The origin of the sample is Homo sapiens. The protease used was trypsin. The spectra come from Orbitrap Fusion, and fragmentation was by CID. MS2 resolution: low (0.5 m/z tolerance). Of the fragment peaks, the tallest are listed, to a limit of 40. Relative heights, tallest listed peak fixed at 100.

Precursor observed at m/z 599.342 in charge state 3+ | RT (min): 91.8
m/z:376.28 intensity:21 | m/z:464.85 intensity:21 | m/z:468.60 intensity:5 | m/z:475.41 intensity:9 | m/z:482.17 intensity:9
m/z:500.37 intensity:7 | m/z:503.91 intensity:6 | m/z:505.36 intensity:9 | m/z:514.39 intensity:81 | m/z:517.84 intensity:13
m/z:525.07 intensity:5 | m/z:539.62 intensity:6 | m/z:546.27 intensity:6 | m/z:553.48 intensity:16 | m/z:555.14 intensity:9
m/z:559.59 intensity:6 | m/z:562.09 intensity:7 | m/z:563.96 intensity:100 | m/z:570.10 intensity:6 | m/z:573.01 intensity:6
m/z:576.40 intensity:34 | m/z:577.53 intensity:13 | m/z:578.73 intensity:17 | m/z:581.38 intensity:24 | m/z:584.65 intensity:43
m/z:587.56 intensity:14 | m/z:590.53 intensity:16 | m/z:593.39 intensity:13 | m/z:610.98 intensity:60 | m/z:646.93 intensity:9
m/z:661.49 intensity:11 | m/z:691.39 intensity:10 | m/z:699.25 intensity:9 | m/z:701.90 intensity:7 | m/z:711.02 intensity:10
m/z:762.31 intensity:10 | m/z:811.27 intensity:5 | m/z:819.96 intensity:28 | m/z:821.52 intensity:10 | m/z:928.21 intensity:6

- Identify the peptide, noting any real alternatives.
  [TMT6plex]-DRFWTVADTVK[TMT6plex] [99%]

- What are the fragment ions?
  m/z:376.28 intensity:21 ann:y1 | m/z:464.85 intensity:21 ann:none | m/z:468.60 intensity:5 ann:none | m/z:475.41 intensity:9 ann:y2 | m/z:482.17 intensity:9 ann:y7^2
m/z:500.37 intensity:7 ann:none | m/z:503.91 intensity:6 ann:none | m/z:505.36 intensity:9 ann:none | m/z:514.39 intensity:81 ann:none | m/z:517.84 intensity:13 ann:b6^2
m/z:525.07 intensity:5 ann:none | m/z:539.62 intensity:6 ann:none | m/z:546.27 intensity:6 ann:none | m/z:553.48 intensity:16 ann:b7^2 | m/z:555.14 intensity:9 ann:none
m/z:559.59 intensity:6 ann:none | m/z:562.09 intensity:7 ann:none | m/z:563.96 intensity:100 ann:none | m/z:570.10 intensity:6 ann:none | m/z:573.01 intensity:6 ann:none
m/z:576.40 intensity:34 ann:y3 | m/z:577.53 intensity:13 ann:y3 isotope | m/z:578.73 intensity:17 ann:none | m/z:581.38 intensity:24 ann:none | m/z:584.65 intensity:43 ann:none
m/z:587.56 intensity:14 ann:none | m/z:590.53 intensity:16 ann:none | m/z:593.39 intensity:13 ann:precursor-H2O^3 | m/z:610.98 intensity:60 ann:b8^2 | m/z:646.93 intensity:9 ann:none
m/z:661.49 intensity:11 ann:b9^2 | m/z:691.39 intensity:10 ann:y4 | m/z:699.25 intensity:9 ann:none | m/z:701.90 intensity:7 ann:b10-H2O^2 | m/z:711.02 intensity:10 ann:b10^2
m/z:762.31 intensity:10 ann:none | m/z:811.27 intensity:5 ann:none | m/z:819.96 intensity:28 ann:none | m/z:821.52 intensity:10 ann:none | m/z:928.21 intensity:6 ann:none